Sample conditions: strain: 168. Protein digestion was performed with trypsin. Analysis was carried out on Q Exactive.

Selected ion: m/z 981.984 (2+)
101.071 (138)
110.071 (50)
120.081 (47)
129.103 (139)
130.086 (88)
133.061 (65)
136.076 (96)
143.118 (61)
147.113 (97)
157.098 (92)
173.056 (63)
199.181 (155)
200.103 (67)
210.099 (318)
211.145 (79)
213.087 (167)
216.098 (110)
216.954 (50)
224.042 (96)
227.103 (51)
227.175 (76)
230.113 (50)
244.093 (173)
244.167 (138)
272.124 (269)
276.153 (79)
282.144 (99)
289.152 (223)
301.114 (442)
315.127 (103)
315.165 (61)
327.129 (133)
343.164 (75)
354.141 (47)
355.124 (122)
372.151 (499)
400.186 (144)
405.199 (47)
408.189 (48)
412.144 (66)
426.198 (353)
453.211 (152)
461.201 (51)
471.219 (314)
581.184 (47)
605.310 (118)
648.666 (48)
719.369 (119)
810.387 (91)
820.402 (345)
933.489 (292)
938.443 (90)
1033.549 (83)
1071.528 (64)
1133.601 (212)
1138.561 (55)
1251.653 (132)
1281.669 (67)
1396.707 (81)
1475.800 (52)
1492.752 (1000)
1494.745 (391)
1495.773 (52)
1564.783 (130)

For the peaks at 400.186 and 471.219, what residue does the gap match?
Gap 71.033: alanine (A), residue mass 71.037.

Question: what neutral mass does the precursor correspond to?
Result 1961.953 Da; calc: (m/z − 1.00728) × 2.

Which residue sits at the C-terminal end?
Lysine, i.e. K.

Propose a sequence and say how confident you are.
VGDQAPDFTVLTNSLEEK (99%)

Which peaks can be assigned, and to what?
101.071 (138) imm(Q)
110.071 (50) unknown
120.081 (47) imm(F)
129.103 (139) a2
130.086 (88) y1-NH3
133.061 (65) unknown
136.076 (96) unknown
143.118 (61) unknown
147.113 (97) y1
157.098 (92) b2
173.056 (63) unknown
199.181 (155) unknown
200.103 (67) unknown
210.099 (318) unknown
211.145 (79) unknown
213.087 (167) unknown
216.098 (110) unknown
216.954 (50) unknown
224.042 (96) unknown
227.103 (51) unknown
227.175 (76) unknown
230.113 (50) unknown
244.093 (173) unknown
244.167 (138) unknown
272.124 (269) b3
276.153 (79) y2
282.144 (99) unknown
289.152 (223) unknown
301.114 (442) internal GDQ
315.127 (103) internal DQA
315.165 (61) internal NSL
327.129 (133) unknown
343.164 (75) unknown
354.141 (47) unknown
355.124 (122) unknown
372.151 (499) internal GDQA
400.186 (144) b4
405.199 (47) y3
408.189 (48) unknown
412.144 (66) unknown
426.198 (353) unknown
453.211 (152) b5-H2O
461.201 (51) internal PDFT
471.219 (314) b5
581.184 (47) unknown
605.310 (118) y5
648.666 (48) unknown
719.369 (119) y6
810.387 (91) unknown
820.402 (345) y7
933.489 (292) y8
938.443 (90) unknown
1033.549 (83) unknown
1071.528 (64) unknown
1133.601 (212) y10
1138.561 (55) unknown
1251.653 (132) unknown
1281.669 (67) unknown
1396.707 (81) unknown
1475.800 (52) unknown
1492.752 (1000) y13
1494.745 (391) unknown
1495.773 (52) unknown
1564.783 (130) unknown

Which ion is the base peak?
m/z 1492.752 is identified as y13, representing the last 13 residues (PDFTVLTNSLEEK), charge 1+.

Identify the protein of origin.
Thiol peroxidase (tpx, P80864), residues 20 to 37.